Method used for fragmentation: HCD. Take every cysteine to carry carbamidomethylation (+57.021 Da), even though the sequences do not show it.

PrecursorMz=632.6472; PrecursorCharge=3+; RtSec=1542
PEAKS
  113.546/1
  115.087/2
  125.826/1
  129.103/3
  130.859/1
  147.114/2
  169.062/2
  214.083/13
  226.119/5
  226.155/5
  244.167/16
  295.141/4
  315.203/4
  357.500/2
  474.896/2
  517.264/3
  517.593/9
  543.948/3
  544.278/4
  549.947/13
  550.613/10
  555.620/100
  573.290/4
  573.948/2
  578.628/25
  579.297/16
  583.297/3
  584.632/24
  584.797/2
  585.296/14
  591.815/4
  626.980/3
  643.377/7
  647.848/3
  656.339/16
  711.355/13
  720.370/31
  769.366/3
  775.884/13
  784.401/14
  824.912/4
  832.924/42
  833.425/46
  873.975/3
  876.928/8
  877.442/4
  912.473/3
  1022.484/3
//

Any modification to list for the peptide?
Negative.

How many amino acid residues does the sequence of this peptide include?
Residues: 18.

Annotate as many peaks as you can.
129.103 y1-H2O
147.114 y1
214.083 b3-H2O
226.155 y2-H2O
244.167 y2
315.203 y3
555.620 y15+++
583.297 y11-NH3++
584.632 y16+++
591.815 y11++
626.980 p-NH3+++
643.377 y6
656.339 y12++
711.355 y13-H2O++
720.370 y13++
775.884 y14-NH3++
784.401 y14++
832.924 y15++
833.425 y15++ M+1
912.473 y9

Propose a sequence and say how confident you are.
{"GSSPQQENRPGDKAEAPK": "confident, 99%"}